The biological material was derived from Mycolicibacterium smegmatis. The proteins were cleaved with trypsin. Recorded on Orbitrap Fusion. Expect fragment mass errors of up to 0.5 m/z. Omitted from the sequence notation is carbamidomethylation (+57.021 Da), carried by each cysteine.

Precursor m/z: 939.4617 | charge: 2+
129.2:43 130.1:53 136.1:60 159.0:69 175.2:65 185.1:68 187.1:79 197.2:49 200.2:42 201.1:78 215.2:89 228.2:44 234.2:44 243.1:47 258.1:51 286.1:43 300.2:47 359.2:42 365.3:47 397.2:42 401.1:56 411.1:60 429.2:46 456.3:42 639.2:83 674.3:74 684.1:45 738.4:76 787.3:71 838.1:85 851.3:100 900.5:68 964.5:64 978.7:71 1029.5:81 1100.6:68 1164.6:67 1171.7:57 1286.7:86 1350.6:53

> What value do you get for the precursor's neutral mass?
1876.909 Da, which is the difference m/z − 1.00728 multiplied by 2.

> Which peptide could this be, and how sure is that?
ELADVDAAELIVTDTM(+15.99)R
Reliability: confident
Runners-up: nothing close

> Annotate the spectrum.
mz,ion
175.2,y1
639.2,y5
738.4,y6
851.3,y7
964.5,y8
1164.6,y10
1350.6,y12
243.1,b2
429.2,b4
411.1,b4-H2O
215.2,a2
286.1,a3

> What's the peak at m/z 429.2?
m/z 429.2 is assigned as b4, that is, the first 4 residues (ELAD), charge 1+.